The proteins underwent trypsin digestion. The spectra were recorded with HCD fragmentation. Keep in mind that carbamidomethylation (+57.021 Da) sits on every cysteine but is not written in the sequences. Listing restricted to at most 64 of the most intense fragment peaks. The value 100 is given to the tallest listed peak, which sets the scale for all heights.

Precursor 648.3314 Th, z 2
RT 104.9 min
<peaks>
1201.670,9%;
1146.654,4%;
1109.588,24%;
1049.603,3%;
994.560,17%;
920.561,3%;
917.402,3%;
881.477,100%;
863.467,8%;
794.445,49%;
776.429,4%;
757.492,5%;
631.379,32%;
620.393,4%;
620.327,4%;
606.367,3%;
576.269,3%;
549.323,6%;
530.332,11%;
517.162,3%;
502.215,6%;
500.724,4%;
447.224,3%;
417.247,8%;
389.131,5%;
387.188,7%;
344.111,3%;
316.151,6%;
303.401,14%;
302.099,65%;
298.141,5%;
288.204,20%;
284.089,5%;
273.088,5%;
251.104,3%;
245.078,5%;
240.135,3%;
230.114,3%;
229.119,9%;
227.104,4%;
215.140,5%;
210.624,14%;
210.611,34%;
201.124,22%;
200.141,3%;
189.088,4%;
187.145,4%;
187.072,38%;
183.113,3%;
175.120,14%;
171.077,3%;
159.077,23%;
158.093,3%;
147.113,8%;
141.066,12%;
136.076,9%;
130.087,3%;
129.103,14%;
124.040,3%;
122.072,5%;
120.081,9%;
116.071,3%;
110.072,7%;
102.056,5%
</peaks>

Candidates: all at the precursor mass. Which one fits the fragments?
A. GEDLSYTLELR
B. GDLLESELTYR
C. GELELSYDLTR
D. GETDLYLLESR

A, i.e. GEDLSYTLELR. Matched b and y ions per candidate: 12 for A, 1 for B, 3 for C and 3 for D.

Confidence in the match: 0.99
Matched peaks: y7 at 881.477, b3 at 302.099, y6 at 794.445, b2 at 187.072, y5 at 631.379, y9 at 1109.588, a2 at 159.077, int(LS) at 201.124, y2 at 288.204, y8 at 994.560, y1 at 175.120, y4 at 530.332, int(DL) at 229.119, imm Y at 136.076, y3 at 417.247, y7-H2O at 863.467, int(DLS) at 316.151, b5 at 502.215, b3-H2O at 284.089, int(ED) at 245.078, imm E at 102.056, int(DLS-H2O) at 298.141, int(TL) at 215.140, int(TL-CO) at 187.145, y6-H2O at 776.429, int(SY) at 251.104, y1-NH3 at 158.093, int(LS-H2O) at 183.113